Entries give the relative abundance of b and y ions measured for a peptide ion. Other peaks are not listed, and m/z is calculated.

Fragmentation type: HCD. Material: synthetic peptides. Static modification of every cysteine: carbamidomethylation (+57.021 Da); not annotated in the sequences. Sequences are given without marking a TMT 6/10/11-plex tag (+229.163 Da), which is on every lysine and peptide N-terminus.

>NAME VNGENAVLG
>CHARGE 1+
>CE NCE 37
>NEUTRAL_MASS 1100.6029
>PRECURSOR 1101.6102
(329.239 340) [b1]
(443.282 260) [b2]
(500.303 150) [b3]
(629.346 440) [b4]
(743.389 999) [b5]
(814.426 799) [b6]
(913.494 280) [b7]
(1026.578 50) [b8]

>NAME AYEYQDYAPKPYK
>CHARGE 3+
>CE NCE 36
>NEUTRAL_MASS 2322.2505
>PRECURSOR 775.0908
(301.207 219) [b1]
(376.276 219) [y1]
(464.271 146) [b2]
(497.328 49) [y4^2]
(539.339 49) [y2]
(545.855 999) [y5^2]
(581.373 219) [y6^2]
(593.313 366) [b3]
(636.392 853) [y3]
(662.905 463) [y7^2]
(720.419 49) [y8^2]
(756.377 171) [b4]
(784.448 49) [y9^2]
(844.440 219) [b10^2]
(865.980 97) [y10^2]
(884.435 122) [b5]
(930.501 49) [y11^2]
(993.650 73) [y4]
(999.462 853) [b6]
(1012.032 73) [y12^2]
(1090.703 366) [y5]
(1161.740 73) [y6]
(1162.525 268) [b7]
(1233.562 341) [b8]

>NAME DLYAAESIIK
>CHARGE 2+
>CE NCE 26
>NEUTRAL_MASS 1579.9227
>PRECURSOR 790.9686
(345.197 470) [b1]
(376.276 999) [y1]
(458.281 480) [b2]
(489.360 749) [y2]
(621.345 629) [b3]
(689.476 809) [y4]
(692.382 500) [b4]
(763.419 500) [b5]
(818.518 539) [y5]
(889.556 709) [y6]
(892.461 769) [b6]
(960.593 619) [y7]
(979.493 160) [b7]
(1092.578 470) [b8]
(1123.656 579) [y8]
(1205.661 709) [b9]
(1236.740 390) [y9]

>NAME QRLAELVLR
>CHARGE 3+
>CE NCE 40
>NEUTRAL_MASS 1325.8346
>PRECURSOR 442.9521
(175.119 939) [y1]
(257.669 230) [b2^2]
(288.203 180) [y2]
(314.211 30) [b3^2]
(349.729 80) [b4^2]
(358.229 260) [b1]
(387.271 240) [y3]
(414.250 999) [b5^2]
(470.793 400) [b6^2]
(485.314 30) [y8^2]
(500.355 390) [y4]
(514.330 20) [b2]
(520.327 120) [b7^2]
(629.398 280) [y5]
(698.451 20) [b4]
(700.435 350) [y6]
(813.519 210) [y7]
(827.494 230) [b5]
(940.578 130) [b6]
(969.620 20) [y8]
(1039.646 20) [b7]

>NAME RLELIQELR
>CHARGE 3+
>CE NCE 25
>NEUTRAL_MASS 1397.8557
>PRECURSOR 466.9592
(175.119 100) [y1]
(288.203 509) [y2]
(314.703 90) [b3^2]
(371.245 30) [b4^2]
(417.246 30) [y3]
(427.787 50) [b5^2]
(491.816 120) [b6^2]
(545.304 110) [y4]
(556.337 999) [b7^2]
(612.879 140) [b8^2]
(658.388 50) [y5]
(771.472 50) [y6]
(1111.667 10) [b7]